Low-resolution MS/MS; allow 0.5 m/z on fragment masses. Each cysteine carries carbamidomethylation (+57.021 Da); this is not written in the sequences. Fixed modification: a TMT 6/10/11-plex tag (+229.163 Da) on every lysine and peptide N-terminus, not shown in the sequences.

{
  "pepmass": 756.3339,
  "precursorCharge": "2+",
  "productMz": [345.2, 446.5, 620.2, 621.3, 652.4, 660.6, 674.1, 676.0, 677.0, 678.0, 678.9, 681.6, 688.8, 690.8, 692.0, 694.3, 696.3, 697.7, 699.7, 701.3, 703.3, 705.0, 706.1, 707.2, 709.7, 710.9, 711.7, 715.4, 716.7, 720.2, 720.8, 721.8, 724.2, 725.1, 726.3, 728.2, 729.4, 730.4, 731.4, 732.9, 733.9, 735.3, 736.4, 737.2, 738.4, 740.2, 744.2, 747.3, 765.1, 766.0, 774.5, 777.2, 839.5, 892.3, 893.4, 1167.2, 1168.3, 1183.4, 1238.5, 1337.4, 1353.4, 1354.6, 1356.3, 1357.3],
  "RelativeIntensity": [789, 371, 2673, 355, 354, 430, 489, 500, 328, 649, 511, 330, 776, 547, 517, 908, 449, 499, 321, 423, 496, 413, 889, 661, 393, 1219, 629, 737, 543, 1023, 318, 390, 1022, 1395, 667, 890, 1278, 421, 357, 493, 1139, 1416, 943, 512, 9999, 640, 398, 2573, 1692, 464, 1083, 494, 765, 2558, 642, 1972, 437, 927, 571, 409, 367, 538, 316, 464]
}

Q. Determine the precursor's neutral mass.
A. A neutral mass of 1510.653 Da follows from (m/z − 1.00728) × 2.

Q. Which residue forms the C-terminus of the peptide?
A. Residue: arginine (R).

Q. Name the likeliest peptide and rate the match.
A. VCCQDCDAVR [99%]

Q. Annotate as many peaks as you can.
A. {"y3": 345.2, "y5": 620.2, "y6": 735.3, "parent-H2O++": 747.3, "b4": 777.2, "b5": 892.3, "b5 iso1": 893.4, "y9": 1183.4, "b8": 1238.5, "b9": 1337.4}

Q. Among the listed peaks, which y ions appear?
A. y3, y5, y6 and y9.

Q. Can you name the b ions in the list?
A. b4, b5, b8 and b9.

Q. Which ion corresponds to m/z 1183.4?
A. That's y9 at m/z 1183.4, in other words the last 9 residues (CCQDCDAVR), charge 1+.